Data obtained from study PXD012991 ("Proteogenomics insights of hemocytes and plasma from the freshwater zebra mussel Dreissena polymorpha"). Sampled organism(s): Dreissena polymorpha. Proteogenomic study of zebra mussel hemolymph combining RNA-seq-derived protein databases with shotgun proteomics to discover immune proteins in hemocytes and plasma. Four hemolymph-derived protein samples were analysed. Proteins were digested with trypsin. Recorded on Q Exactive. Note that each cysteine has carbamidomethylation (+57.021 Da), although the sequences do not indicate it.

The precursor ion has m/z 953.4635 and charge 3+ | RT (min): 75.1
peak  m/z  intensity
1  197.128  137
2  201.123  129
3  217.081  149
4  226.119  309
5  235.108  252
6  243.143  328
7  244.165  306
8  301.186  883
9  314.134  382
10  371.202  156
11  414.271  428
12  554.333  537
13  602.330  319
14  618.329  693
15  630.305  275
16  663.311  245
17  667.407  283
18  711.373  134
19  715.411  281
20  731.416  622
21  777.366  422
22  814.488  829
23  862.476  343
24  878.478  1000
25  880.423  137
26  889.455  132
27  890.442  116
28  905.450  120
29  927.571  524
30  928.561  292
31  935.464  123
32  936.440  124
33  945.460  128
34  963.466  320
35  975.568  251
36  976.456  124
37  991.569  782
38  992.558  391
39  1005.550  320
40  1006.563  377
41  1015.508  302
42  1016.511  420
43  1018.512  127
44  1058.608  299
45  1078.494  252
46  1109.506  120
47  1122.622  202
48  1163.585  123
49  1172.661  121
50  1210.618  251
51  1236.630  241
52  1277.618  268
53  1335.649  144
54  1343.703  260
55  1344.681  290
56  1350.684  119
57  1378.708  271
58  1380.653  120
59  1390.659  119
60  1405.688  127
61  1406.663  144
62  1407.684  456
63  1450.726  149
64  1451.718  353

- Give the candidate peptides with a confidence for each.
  {"NKQCVFSVDTSNAGNNMLFIGM(+15.99)IGPK": 0.95}

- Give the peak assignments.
    217.081 int. DT
  226.119 b2-NH3
  235.108 int. FS
  243.143 b2
  244.165 y2
  301.186 y3
  371.202 b3
  414.271 y4
  618.329 y6
  630.305 b5
  731.416 y7
  777.366 b6
  878.478 y8
  945.460 b8-H2O
  963.466 b8
  991.569 y9
  1058.608 y10-CH4SO
  1078.494 b9
  1122.622 y10
  1236.630 y11
  1343.703 y13-CH4SO
  1350.684 y12
  1390.659 y13-NH3
  1407.684 y13

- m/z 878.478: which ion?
  The peak at m/z 878.478 is the ion y8, which here means the last 8 residues (FIGMIGPK), charge 1+.

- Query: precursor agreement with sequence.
  Calculated m/z: 953.4593; error: +4.4 ppm.